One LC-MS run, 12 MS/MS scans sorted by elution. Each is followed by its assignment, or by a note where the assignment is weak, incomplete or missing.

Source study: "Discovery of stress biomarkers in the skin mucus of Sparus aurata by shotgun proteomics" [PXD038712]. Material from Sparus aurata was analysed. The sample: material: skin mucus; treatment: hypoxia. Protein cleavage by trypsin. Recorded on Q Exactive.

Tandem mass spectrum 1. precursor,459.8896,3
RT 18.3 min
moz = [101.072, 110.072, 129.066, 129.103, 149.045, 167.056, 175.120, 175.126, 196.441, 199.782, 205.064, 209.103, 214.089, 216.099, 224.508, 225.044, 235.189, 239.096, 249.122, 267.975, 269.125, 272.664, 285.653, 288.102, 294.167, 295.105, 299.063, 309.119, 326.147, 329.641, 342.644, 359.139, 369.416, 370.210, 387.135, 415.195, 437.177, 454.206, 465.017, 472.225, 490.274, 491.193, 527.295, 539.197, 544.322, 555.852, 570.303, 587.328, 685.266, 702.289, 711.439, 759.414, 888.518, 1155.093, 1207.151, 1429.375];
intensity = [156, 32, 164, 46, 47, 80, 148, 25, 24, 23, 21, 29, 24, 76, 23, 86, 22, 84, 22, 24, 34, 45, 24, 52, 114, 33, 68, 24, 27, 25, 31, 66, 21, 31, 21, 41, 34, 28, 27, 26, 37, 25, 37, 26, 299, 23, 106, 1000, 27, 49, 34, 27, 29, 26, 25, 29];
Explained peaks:
y5	587.33
b2	129.07
a2	101.07
y1	175.12
y5^2	294.17
y5-NH3	570.30
b3	216.10
b8-H2O	702.29
b5	415.20
y4	490.27
b4-H2O	326.15
y7	759.41
y5-NH3^2	285.65
internal GM(ox)	205.06
Best candidate: GASQAGM(ox)TAPGTR(cit)R
Estimated confidence: probable
Also possible: nothing close
Bond coverage: 7 of 13
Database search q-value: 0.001
Residues the ladder does not order: G1-A2, Q4-A5, G6-M7, T8-A9, G11-R13

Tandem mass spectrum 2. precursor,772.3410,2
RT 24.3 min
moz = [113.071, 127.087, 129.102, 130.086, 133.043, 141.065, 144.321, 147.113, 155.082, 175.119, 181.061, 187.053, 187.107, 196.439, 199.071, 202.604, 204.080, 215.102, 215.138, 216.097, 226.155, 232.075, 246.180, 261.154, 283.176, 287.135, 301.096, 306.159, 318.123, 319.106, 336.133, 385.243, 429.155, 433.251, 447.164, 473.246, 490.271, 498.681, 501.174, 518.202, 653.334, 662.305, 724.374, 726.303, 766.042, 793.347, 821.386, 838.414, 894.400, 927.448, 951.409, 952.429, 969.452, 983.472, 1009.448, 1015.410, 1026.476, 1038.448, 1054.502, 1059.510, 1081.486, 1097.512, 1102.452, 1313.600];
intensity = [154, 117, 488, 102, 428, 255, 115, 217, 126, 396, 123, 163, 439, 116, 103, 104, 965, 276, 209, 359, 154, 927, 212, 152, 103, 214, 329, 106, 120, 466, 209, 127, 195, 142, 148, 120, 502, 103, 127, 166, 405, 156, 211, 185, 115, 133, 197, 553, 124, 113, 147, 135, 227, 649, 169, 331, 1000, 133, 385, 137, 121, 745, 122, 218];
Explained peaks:
y9	1026.48
a2	204.08
b2	232.08
y10	1097.51
y7	838.41
y4	490.27
b3	319.11
a1	133.04
y5	653.33
y1	175.12
internal SQ	216.10
b3-H2O	301.10
y8	969.45
internal ASQ	287.14
y6	724.37
y7-NH3	821.39
b4-H2O	429.16
y9-NH3	1009.45
b5	518.20
b4	447.16
y3	433.25
y8-NH3	952.43
b5-NH3	501.17
y4-NH3	473.25
Best candidate: C(cam)ASQAGMNAYGTR(cit)R
Estimated confidence: probable
Also possible: nothing close
Bond coverage: 11 of 13
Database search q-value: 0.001
Residues the ladder does not order: C1-A2, T12-R13

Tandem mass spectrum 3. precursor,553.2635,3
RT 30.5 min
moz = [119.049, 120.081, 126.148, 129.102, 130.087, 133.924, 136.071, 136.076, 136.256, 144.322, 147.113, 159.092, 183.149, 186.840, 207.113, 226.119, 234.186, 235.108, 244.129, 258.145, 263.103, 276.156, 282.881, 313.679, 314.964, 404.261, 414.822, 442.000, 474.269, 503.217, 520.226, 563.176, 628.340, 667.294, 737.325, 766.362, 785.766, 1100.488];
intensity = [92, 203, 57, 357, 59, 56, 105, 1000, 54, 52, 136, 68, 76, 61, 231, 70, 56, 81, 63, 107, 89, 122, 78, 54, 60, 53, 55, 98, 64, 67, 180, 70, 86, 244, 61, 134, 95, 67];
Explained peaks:
immonium Y	136.08
y1-H2O	129.10
y5	667.29
a2	207.11
immonium F	120.08
y4	520.23
y1	147.11
y6	766.36
y2	276.16
y2-H2O	258.15
internal FD	263.10
b2	235.11
internal DK	244.13
y1-NH3	130.09
Best candidate: YADKQ(deam)ERVFDEEK
Estimated confidence: possible
Also possible: YADKQERVFDEEK picked at isotope +1 (possible)

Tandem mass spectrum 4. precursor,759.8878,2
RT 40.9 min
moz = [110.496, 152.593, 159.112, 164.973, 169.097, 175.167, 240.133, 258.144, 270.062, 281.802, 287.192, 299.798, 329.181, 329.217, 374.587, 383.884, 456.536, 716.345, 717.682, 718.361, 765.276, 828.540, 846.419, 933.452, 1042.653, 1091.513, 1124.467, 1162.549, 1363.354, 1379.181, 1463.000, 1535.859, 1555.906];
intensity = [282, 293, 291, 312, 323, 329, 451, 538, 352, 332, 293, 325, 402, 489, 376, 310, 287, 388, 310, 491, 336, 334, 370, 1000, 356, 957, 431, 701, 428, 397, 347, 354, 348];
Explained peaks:
y8	933.45
y10	1091.51
y11	1162.55
b3	258.14
y6	718.36
b3-H2O	240.13
internal TGVA	329.18
y7	846.42
Best candidate: VTGVASASQGNLMQR
Estimated confidence: probable
Also possible: nothing close
Bond coverage: 6 of 14
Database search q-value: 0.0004
Cleavage: one end was not made by the enzyme
Residues the ladder does not order: V1-G3, S6-A7, G10-R15

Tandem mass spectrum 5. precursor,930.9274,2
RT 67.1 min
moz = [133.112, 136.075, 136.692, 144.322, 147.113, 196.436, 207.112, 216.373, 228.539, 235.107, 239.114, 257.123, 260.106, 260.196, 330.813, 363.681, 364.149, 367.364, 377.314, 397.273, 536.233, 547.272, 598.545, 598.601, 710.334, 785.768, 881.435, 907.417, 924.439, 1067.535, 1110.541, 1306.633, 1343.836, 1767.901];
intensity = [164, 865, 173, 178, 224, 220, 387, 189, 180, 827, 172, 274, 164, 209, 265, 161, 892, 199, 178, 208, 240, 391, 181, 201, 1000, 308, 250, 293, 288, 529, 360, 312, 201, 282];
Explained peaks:
y6	710.33
b3	364.15
immonium Y	136.08
b2	235.11
y5	547.27
a2	207.11
y1	147.11
y2	260.20
Best candidate: YAEMQ(deam)QSVGRYGDDLK
Estimated confidence: unlikely
Also possible: YAEMQQ(deam)SVGRYGDDLK (unlikely); YAEMQQSVGRYGDDLK picked at isotope +1 (unlikely)

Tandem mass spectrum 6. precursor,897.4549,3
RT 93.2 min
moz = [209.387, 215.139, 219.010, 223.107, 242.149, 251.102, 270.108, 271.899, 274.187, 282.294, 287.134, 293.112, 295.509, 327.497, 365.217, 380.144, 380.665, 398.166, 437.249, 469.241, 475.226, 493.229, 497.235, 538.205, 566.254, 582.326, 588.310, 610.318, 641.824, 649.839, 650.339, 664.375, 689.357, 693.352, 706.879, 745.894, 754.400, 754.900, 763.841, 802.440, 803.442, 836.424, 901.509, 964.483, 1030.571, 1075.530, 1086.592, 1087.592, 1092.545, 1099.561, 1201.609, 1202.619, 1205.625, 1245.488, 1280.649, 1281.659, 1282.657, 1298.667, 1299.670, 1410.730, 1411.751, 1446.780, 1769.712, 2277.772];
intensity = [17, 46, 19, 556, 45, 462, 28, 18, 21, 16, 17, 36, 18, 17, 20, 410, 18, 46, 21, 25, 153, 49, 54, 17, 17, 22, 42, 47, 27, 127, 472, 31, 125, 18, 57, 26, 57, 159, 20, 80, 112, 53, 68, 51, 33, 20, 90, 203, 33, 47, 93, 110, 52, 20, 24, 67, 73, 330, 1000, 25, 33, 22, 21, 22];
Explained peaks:
y6	689.36
y7	802.44
y11	1282.66
y5	588.31
y11^2	641.82
b10	1280.65
y2	274.19
Best candidate: YRQQFNSLDKQM(ox)IGYLTGQQ(deam)VR
Estimated confidence: unlikely
Also possible: YRQQFNSLDKQM(ox)IGYLTGQ(deam)QVR (unlikely)

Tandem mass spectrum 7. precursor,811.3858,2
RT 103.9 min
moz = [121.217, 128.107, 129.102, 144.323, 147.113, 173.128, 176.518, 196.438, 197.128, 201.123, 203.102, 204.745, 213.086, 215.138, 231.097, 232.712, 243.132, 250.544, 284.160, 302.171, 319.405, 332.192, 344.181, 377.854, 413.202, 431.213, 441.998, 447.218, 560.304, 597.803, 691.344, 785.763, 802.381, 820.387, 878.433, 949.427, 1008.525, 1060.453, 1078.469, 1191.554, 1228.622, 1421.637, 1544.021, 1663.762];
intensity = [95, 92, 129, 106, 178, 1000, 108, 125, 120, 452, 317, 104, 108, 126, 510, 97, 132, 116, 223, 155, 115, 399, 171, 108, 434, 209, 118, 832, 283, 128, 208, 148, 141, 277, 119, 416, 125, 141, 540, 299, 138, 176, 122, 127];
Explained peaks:
a2	173.13
y4	447.22
y9	1078.47
internal TE	231.10
b2	201.12
b4-H2O	413.20
y8	949.43
y3	332.19
internal TE-CO	203.10
y10	1191.55
y5	560.30
y7	820.39
b3-H2O	284.16
b4	431.21
y6	691.34
y1	147.11
y12	1421.64
internal ITE	344.18
b3	302.17
y9-H2O	1060.45
b7	802.38
internal EL	243.13
y1-H2O	129.10
internal IT	215.14
internal IT-H2O	197.13
internal TE-H2O	213.09
Best candidate: SITELEEEMLN(deam)GQK
Estimated confidence: confident
Also possible: nothing close
Bond coverage: 11 of 13
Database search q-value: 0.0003
Residues the ladder does not order: S1-I2, G12-Q13

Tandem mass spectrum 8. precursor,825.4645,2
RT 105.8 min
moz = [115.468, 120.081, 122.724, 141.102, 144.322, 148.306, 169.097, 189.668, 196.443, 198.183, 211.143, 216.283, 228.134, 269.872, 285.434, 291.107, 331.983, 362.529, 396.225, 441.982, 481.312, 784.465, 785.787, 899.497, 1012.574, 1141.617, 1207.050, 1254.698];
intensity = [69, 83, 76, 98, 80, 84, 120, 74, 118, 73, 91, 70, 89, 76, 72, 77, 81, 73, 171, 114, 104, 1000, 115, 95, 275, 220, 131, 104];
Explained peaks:
y7	784.47
y9	1012.57
y10	1141.62
b4	396.23
b2	169.10
y11	1254.70
a2	141.10
y8	899.50
internal PL	211.14
internal LN	228.13
Best candidate: APLNLEIDPTIQAVR
Estimated confidence: probable
Also possible: nothing close
Bond coverage: 6 of 14
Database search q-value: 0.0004
Cleavage: one end was not made by the enzyme
Residues the ladder does not order: A1-P2, L3-N4, P9-R15

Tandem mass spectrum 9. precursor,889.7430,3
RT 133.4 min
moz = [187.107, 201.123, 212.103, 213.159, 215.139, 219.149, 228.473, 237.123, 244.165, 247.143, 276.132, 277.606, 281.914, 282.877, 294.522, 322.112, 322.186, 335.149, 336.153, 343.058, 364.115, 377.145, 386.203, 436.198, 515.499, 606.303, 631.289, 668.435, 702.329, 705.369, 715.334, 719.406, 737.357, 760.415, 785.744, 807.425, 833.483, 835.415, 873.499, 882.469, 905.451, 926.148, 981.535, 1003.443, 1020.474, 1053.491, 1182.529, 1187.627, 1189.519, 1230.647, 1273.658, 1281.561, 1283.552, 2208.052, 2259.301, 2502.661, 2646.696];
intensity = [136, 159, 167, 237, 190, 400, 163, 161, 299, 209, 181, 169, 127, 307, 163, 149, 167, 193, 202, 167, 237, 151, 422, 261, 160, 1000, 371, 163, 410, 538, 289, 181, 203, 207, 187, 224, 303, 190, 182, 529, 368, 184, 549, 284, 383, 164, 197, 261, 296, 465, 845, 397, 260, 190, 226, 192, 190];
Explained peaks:
y5	606.30
y6	705.37
b4	386.20
y11	1281.56
y9	1020.47
y8	905.45
y9-NH3	1003.44
y3	436.20
y21-H2O^2	1182.53
y2	335.15
Best candidate: GLNTPFN(deam)ELGQNVTC(cam)DAEVGLTC(cam)R picked at isotope +1
Estimated confidence: possible
Also possible: GLNTPFNELGQN(deam)VTC(cam)DAEVGLTC(cam)R picked at isotope +1 (unlikely); GLNTPFNELGQ(deam)NVTC(cam)DAEVGLTC(cam)R picked at isotope +1 (unlikely)

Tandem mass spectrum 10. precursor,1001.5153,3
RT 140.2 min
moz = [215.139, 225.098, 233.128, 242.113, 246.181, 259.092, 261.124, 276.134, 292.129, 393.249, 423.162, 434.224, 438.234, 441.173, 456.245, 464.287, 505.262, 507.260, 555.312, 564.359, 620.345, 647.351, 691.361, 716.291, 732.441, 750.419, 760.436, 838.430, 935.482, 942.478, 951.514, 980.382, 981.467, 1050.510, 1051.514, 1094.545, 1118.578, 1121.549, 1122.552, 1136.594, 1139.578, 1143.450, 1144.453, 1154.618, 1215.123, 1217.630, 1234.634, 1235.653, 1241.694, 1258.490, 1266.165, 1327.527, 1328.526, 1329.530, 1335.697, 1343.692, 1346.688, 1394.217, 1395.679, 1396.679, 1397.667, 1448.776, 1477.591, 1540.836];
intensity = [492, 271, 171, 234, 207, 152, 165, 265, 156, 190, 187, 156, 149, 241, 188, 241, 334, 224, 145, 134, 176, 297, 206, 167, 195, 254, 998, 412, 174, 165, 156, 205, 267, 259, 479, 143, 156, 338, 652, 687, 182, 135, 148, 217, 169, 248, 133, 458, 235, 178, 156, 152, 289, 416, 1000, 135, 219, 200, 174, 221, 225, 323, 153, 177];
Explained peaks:
b6	760.44
y11	1136.59
y12	1235.65
y8	838.43
y20^2	1121.55
y5	505.26
b5	647.35
b10	1217.63
b11	1346.69
y7	691.36
a6	732.44
internal PC(cam)TVEE	716.29
y17^2	942.48
y9	951.51
y4	434.22
Best candidate: EYRVVLPC(cam)TVEEYQVGQLFSVAEASK picked at isotope +1
Estimated confidence: probable
Also possible: nothing close
Bond coverage: 12 of 25
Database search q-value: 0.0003
Residues the ladder does not order: E1-V5, P7-T9, E12-Q14, G16-Q17, S20-V21, E23-K26

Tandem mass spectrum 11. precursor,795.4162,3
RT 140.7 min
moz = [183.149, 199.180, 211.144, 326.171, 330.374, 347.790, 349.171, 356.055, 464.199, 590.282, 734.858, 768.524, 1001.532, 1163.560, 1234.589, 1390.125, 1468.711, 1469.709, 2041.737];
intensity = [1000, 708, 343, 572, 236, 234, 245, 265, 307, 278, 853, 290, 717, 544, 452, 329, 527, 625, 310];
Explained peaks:
internal LP-CO	183.15
y14^2	734.86
a2	199.18
y14 iso1	1469.71
internal PLD	326.17
y11	1163.56
y14	1468.71
y12	1234.59
internal LP	211.14
y4	464.20
internal PLDTY	590.28
y3	349.17
Best candidate: LLPLDTYVPHAAAVMDLVDSDK picked at isotope +1
Estimated confidence: possible
Also possible: nothing close

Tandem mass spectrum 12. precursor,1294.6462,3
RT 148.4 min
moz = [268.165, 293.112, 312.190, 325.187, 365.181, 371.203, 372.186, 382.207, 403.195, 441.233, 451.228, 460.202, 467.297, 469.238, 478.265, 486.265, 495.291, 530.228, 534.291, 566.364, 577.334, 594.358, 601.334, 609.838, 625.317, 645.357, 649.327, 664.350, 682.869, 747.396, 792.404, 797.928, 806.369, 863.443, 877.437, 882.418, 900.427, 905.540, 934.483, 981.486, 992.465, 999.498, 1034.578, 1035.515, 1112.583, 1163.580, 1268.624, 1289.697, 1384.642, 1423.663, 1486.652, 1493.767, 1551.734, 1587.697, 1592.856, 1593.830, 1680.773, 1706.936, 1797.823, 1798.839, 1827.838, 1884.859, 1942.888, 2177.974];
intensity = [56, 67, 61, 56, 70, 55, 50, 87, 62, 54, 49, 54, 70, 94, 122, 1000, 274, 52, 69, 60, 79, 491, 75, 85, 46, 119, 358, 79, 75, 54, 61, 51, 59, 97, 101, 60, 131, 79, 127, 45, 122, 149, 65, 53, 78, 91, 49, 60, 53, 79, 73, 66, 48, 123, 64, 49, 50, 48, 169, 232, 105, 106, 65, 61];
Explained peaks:
y4	486.27
b6	594.36
y5	649.33
b5	495.29
y15 iso1	1798.84
y15	1797.82
y13	1587.70
b5-NH3	478.27
y8	992.47
y16	1884.86
y7	877.44
y4-NH3	469.24
b4	382.21
b9	905.54
b6-NH3	577.33
y12	1486.65
a5	467.30
b4-NH3	365.18
internal YE	293.11
b15	1493.77
b10	1034.58
b16	1592.86
internal PTL	312.19
a6	566.36
b13-H2O	1289.70
internal PLG	268.17
b3	325.19
y3-H2O	371.20
internal PTLE	441.23
internal PITCD	530.23
y3-NH3	372.19
y10	1268.62
Best candidate: NPLGLVPTLETTAGEVIYESPITCDYLDEVYPQNK
Estimated confidence: confident
Also possible: nothing close
Bond coverage: 17 of 34
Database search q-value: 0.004
Residues the ladder does not order: N1-L3, P7-L9, T11-E15, I17-E19, P21-I22, C24-D25, Y26-L27, E29-V30, P32-K35